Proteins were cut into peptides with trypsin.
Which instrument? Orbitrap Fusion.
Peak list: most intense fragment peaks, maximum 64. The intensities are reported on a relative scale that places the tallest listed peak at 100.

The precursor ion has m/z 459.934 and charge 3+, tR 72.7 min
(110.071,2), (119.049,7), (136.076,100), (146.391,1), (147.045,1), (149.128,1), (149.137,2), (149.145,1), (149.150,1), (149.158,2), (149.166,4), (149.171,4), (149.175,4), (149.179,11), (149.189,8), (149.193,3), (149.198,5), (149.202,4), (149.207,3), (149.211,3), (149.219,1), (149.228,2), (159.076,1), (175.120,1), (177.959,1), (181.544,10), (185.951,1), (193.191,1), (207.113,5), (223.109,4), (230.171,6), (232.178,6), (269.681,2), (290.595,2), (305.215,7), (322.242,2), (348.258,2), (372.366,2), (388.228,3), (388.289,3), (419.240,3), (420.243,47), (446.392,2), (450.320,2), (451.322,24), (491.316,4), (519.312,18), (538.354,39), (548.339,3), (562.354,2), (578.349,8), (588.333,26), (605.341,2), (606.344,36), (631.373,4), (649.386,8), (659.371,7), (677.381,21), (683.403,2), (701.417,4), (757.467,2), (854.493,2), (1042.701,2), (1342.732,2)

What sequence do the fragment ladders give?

Taking the precursor at m/z 459.934 with its charge of 3+, we get a neutral mass of 1376.780 Da.

Take water plus a proton (19.018) as the start and read the y series from the C-terminus:
y1 451.322: +432.304 = K(+304.21)
y2 538.354: +87.032 = S
y3 701.417: +163.063 = Y
Beyond the last y ion, up to the whole peptide (MH+): 676.37 = perhaps W + W, after taking off the terminal +304.21

b ladder, starting at 1.007 for a proton, read from the N-terminus:
b1 420.243: +419.236 = D with the terminal +304.21
b2 519.312: +99.069 = V
b3 606.344: +87.032 = S
b4 677.381: +71.037 = A
From the last b ion to the whole peptide (MH+, less water): 682.40 = unidentified residues

The peptide that matches is [TMTpro]-DVSAYSK[TMTpro], with a calculated mass of 1376.780 Da.

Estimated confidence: 99%
What each peak is: 136.076 immonium Y, 159.076 SA internal, 269.681 y(2)^2, 305.215 intact tag, 420.243 b(1), 451.322 y(1), 491.316 a(2), 519.312 b(2), 538.354 y(2), 578.349 a(3), 588.333 b(3)-H2O, 606.344 b(3), 649.386 a(4), 659.371 b(4)-H2O, 677.381 b(4), 683.403 y(3)-H2O, 701.417 y(3)